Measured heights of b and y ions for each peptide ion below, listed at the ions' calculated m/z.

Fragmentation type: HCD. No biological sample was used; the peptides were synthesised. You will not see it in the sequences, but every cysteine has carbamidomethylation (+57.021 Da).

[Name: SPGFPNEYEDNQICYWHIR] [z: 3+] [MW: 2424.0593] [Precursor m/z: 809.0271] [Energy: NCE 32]
M/Z,Intensity,ion
175.1190,0.230,y(1)
185.0921,0.170,b(2)
242.1135,0.480,b(3)
288.2030,0.220,y(2)
389.1819,0.140,b(4)
425.2619,0.350,y(3)
467.7213,0.110,y(6)++
611.3412,0.320,y(4)
729.3203,0.110,b(7)
774.4045,0.340,y(5)
892.3835,0.120,b(8)
934.4352,1.000,y(6)
1018.9496,0.360,y(15)++
1047.5193,0.370,y(7)
1136.4531,0.050,b(10)
1175.5779,0.050,y(8)
1289.6207,0.050,y(9)
1404.6477,0.060,y(10)
1533.6903,0.130,y(11)
END

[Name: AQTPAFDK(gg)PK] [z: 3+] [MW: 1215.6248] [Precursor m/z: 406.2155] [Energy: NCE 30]
M/Z,Intensity,ion
147.1128,0.150,y(1)
200.1030,0.610,b(2)
243.6554,0.010,y(3)++
244.1656,1.000,y(2)
301.1506,0.380,b(3)
374.7030,0.040,y(5)++
398.2034,0.050,b(4)
458.7480,0.500,y(7)++
469.2405,0.150,b(5)
486.3035,0.480,y(3)
487.2405,0.010,b(8)++
509.2718,0.070,y(8)++
601.3304,0.740,y(4)
616.3090,0.030,b(6)
748.3988,0.580,y(5)
819.4359,0.390,y(6)
916.4887,0.090,y(7)
END

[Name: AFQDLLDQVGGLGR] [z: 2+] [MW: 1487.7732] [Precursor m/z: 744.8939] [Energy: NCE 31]
M/Z,Intensity,ion
175.1190,0.090,y(1)
219.1128,0.180,b(2)
232.1404,0.170,y(2)
345.2245,0.020,y(3)
347.1714,0.120,b(3)
402.2459,0.120,y(4)
459.2674,0.600,y(5)
462.1983,0.230,b(4)
558.3358,0.280,y(6)
575.2824,0.140,b(5)
635.8411,0.020,y(12)++
686.3944,0.480,y(7)
688.3665,0.130,b(6)
801.4213,1.000,y(8)
803.3934,0.030,b(7)
914.5054,0.990,y(9)
931.4520,0.020,b(8)
1027.5895,0.430,y(10)
1142.6165,0.650,y(11)
1270.6750,0.170,y(12)
END

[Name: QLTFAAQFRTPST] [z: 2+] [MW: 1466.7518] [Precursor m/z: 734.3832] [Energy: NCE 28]
M/Z,Intensity,ion
120.0655,0.020,y(1)
207.0975,0.030,y(2)
242.1499,0.570,b(2)
304.1503,0.390,y(3)
343.1976,0.290,b(3)
405.1980,0.140,y(4)
454.2352,0.050,y(8)++
489.7538,0.010,y(9)++
490.2660,0.040,b(4)
561.2991,0.400,y(5)
563.2880,0.030,y(10)++
582.8116,0.020,b(10)++
613.8118,0.040,y(11)++
632.3402,0.070,b(6)
674.8541,0.050,b(12)++
708.3675,0.600,y(6)
760.3988,0.040,b(7)
836.4261,0.620,y(7)
907.4632,1.000,y(8)
978.5003,0.770,y(9)
1063.5684,0.100,b(9)
1125.5687,0.550,y(10)
1164.6160,0.180,b(10)
1226.6165,0.950,y(11)
1339.7004,0.050,y(12)
END

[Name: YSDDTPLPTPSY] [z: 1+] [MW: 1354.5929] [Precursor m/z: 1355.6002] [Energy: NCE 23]
M/Z,Intensity,ion
366.1660,0.220,y(3)
467.2137,0.010,y(4)
564.2664,1.000,y(5)
582.2042,0.060,b(5)
677.3505,0.020,y(6)
679.2570,0.040,b(6)
774.4033,0.700,y(7)
792.3410,0.500,b(7)
875.4509,0.090,y(8)
889.3938,0.030,b(8)
990.4415,0.680,b(9)
1087.4943,0.010,b(10)
1105.5048,0.020,y(10)
1174.5262,0.130,b(11)
1192.5369,0.010,y(11)
END

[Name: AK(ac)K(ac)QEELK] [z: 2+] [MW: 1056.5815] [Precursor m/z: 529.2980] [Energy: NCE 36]
M/Z,Intensity,ion
147.1128,0.370,y(1)
242.1499,0.390,b(2)
260.1969,0.300,y(2)
389.2395,0.100,y(3)
408.7267,0.020,y(6)++
412.2554,0.210,b(3)
493.7795,0.180,y(7)++
518.2820,0.250,y(4)
540.3140,0.020,b(4)
646.3406,0.290,y(5)
669.3566,0.040,b(5)
816.4462,1.000,y(6)
986.5517,0.050,y(7)
END

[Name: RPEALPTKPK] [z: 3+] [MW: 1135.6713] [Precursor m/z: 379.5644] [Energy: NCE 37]
M/Z,Intensity,ion
147.1128,0.080,y(1)
244.1656,0.640,y(2)
254.1611,0.200,b(2)
285.6841,0.080,y(5)++
372.2605,0.110,y(3)
383.2037,1.000,b(3)
442.2660,0.010,y(8)++
454.2408,0.990,b(4)
473.3082,0.120,y(4)
567.3250,0.100,b(5)
570.3610,0.220,y(5)
END

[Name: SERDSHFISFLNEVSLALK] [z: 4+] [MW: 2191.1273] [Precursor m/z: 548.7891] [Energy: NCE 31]
M/Z,Intensity,ion
147.1128,0.130,y(1)
260.1969,0.130,y(2)
315.7129,0.040,y(6)++
331.2340,0.200,y(3)
356.6541,0.090,b(6)++
430.1883,0.340,b(7)++
444.3181,0.130,y(4)
486.7303,0.300,b(8)++
488.2100,0.040,b(4)
493.7977,0.030,y(9)++
521.5793,0.020,b(13)+++
530.2463,0.500,b(9)++
531.3501,1.000,y(5)
603.7805,0.330,b(10)++
630.4185,0.340,y(6)
660.3226,0.200,b(11)++
712.3009,0.130,b(6)
717.3441,0.350,b(12)++
759.4611,0.140,y(7)
781.8654,0.290,b(13)++
859.3693,0.070,b(7)
873.5040,0.100,y(8)
931.4576,0.030,b(16)++
972.4534,0.090,b(8)
1059.4854,0.030,b(9)
1206.5538,0.030,b(10)
END

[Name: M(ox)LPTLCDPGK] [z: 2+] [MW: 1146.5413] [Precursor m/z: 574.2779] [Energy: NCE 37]
M/Z,Intensity,ion
147.1128,0.080,y(1)
204.1343,0.140,y(2)
261.1267,0.100,b(2)
301.1870,1.000,y(3)
358.1795,0.010,b(3)
416.2140,0.090,y(4)
444.2182,0.070,y(8)++
576.2446,0.140,y(5)
689.3287,0.110,y(6)
790.3763,0.110,y(7)
887.4291,0.390,y(8)
END

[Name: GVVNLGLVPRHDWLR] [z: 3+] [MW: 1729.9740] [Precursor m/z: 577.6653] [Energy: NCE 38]
M/Z,Intensity,ion
157.0972,0.380,b(2)
175.1190,0.500,y(1)
256.1656,0.100,b(3)
288.2030,0.040,y(2)
363.6877,0.010,y(5)++
370.2085,0.030,b(4)
474.2823,0.840,y(3)
483.2926,0.030,b(5)
490.2647,0.260,y(7)++
539.7989,0.170,y(8)++
589.3093,0.050,y(4)
596.3409,0.160,y(9)++
624.8516,1.000,y(10)++
681.3937,0.500,y(11)++
722.3964,0.010,b(13)++
726.3682,0.120,y(5)
738.4152,0.910,y(12)++
787.9493,0.480,y(13)++
979.5220,0.040,y(7)
END